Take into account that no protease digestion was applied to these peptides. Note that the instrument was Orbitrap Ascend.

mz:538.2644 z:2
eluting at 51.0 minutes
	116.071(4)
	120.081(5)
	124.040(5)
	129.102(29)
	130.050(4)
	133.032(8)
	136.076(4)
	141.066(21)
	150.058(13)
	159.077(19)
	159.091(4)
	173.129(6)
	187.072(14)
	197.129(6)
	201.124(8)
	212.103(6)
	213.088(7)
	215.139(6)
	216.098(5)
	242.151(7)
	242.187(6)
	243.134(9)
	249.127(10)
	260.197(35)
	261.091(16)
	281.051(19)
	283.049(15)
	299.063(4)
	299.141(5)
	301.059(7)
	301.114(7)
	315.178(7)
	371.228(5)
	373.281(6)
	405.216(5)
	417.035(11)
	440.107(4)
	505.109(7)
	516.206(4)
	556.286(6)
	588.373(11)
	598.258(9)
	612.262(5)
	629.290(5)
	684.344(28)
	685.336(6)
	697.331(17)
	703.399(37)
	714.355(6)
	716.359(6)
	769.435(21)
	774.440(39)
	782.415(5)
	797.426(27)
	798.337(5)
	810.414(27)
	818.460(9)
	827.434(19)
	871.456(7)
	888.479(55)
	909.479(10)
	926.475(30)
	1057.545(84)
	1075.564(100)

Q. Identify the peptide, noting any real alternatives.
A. GERNVQIEM
Confidence in the match: 0.98
Not ruled out: none close

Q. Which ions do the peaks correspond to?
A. 150.058 (y(1)), 159.077 (a(2)), 187.072 (b(2)), 261.091 (y(2)-H2O), 315.178 (a(3)), 556.286 (b(5)), 684.344 (b(6)), 769.435 (a(7)), 797.426 (b(7)), 871.456 (y(7)-H2O), 926.475 (b(8))

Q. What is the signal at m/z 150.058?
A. That peak, m/z 150.058, is y(1): the last residue (M), charge 1+.

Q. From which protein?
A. Proteasome subunit beta type-8 (PSMB8, P28062), residues 61 to 69.